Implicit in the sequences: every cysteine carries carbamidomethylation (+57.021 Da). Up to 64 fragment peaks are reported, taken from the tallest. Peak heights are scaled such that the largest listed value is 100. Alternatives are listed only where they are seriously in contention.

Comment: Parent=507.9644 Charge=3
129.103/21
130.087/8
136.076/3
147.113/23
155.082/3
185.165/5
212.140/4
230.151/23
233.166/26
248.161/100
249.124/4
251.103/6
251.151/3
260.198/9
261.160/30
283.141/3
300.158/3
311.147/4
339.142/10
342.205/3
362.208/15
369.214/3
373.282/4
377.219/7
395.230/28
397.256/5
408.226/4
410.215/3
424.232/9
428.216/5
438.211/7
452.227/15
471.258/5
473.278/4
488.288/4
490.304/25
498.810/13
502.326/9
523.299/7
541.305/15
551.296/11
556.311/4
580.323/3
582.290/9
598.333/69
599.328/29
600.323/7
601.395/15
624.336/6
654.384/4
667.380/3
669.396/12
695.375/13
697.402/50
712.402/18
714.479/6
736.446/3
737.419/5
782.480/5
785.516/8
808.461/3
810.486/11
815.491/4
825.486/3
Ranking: {"DIGAKNILVHSLNK": 0.90}
Modified residues: none
Monoisotopic mass: 1520.8675 Da
Bond coverage: 4 of 13
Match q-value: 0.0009
From protein: Protein strawberry notch homolog 1 (SBNO1, A3KN83)
Order not shown by the fragments: D1-I7, H10-N13
Assignments: 129.103 y1-H2O; 130.087 y1-NH3; 147.113 y1; 452.227 HSLN internal; 580.323 y5-H2O; 582.290 b6-NH3; 598.333 y5; 695.375 b7-NH3; 697.402 y6; 712.402 b7; 808.461 b8-NH3; 810.486 y7; 825.486 b8

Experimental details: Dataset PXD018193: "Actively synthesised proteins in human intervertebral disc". Organism of origin: Homo sapiens. Sample details: material: nucleus pulposus; clinical group: adolescent idiopathic scoliosis (young, non-degenerated); treatment: ex vivo explant culture with heavy arginine and lysine in hypoxia (1% oxygen); time: 7 days; medium: arginine- and lysine-free alpha-MEM with 10% dialysed FBS, Arg6 and Lys4. Protease: trypsin. Note that the data were acquired on Orbitrap Fusion Lumos with HCD fragmentation.